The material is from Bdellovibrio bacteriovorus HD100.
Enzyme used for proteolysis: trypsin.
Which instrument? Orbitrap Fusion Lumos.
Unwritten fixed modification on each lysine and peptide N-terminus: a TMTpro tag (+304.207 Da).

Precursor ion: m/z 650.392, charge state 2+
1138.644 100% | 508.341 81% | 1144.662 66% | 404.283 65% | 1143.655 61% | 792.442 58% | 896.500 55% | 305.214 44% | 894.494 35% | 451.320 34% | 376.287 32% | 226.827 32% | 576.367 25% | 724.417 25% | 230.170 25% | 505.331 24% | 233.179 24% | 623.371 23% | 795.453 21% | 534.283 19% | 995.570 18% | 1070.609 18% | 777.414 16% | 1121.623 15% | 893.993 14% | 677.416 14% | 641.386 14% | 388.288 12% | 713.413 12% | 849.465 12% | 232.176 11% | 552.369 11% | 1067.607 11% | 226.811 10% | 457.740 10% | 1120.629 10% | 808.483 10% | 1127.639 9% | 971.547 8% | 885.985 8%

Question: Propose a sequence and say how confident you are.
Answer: VTATDGK, 99%

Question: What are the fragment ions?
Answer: 508.34 -> y2; 404.28 -> b1; 792.44 -> b5; 896.50 -> y6; 305.21 -> intact tag; 451.32 -> y1; 376.29 -> a1; 576.37 -> b3; 724.42 -> y4; 505.33 -> b2; 623.37 -> y3; 795.45 -> y5; 677.42 -> b4; 641.39 -> precursor-H2O(2+); 849.47 -> b6

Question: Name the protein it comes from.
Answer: Fibronectin type-III domain-containing protein (Bd3028, Q6MIW7), residues 288 to 294.